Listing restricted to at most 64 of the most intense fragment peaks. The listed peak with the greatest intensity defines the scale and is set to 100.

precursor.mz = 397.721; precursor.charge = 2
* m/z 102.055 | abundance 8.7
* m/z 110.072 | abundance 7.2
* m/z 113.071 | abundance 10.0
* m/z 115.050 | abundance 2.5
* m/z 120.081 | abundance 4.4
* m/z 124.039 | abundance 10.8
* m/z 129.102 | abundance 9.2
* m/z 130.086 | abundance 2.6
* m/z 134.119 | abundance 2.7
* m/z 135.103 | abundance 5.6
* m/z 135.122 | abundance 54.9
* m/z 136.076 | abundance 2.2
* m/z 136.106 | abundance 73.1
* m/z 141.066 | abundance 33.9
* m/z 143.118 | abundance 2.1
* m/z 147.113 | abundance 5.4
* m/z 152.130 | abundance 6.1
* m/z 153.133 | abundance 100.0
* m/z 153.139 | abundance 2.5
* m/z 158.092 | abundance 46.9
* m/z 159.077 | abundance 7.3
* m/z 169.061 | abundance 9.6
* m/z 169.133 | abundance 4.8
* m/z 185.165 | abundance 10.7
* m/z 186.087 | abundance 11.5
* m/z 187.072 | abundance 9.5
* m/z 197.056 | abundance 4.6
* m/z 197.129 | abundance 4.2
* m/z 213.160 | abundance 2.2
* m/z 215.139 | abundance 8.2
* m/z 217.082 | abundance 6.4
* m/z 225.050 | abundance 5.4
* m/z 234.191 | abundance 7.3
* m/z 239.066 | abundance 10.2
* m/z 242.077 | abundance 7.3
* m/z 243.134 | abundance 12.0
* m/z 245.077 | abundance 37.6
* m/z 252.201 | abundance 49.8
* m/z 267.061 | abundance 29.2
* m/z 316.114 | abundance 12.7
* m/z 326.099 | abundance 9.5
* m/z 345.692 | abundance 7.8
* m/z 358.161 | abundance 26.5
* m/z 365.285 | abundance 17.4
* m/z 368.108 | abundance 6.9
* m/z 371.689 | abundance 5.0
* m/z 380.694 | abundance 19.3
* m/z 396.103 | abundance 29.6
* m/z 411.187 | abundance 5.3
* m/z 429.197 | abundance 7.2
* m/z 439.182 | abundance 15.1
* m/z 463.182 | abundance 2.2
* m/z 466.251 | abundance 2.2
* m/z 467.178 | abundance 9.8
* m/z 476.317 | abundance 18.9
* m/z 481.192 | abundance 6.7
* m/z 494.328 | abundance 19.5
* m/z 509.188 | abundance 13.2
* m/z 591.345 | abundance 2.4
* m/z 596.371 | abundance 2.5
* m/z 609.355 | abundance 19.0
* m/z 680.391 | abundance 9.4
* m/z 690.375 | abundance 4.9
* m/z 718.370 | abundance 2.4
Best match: NADELVK[+6.0201] (0.99)
Mods: a heavy SILAC label on K7; Calculated mass: 793.4277 Da; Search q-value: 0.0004; Protein: T-complex protein 1 subunit alpha (Tcp1, P11983); Location: 103-109; Measured neutral mass: 793.427 Da; Stretches of unproven order: none
Annotated peaks:
imm. E 102.055
y1-H2O 135.122
y1-NH3 136.106
y1 153.133
a2 158.092
AD-CO internal 159.077
b2-NH3 169.061
LV-CO internal 185.165
b2 186.087
AD internal 187.072
LV internal 213.160
EL-CO internal 215.139
DE-CO internal 217.082
y2-H2O 234.191
EL internal 243.134
DE internal 245.077
y2 252.201
ADE internal 316.114
DEL internal 358.161
y3 365.285
ADEL internal 429.197
y4-H2O 476.317
y4 494.328
y5-H2O 591.345
y5 609.355
y6 680.391

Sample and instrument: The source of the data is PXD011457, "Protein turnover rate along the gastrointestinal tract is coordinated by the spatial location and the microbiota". The sample was obtained from Mus musculus. The study measures protein turnover and expression of intestinal epithelial cell proteins in mice by in vivo stable isotope labelling over time. Five intestinal segments are compared, and germ-free mice are compared with conventionally raised mice. Digestion of the proteins employed trypsin. Fragmented using HCD.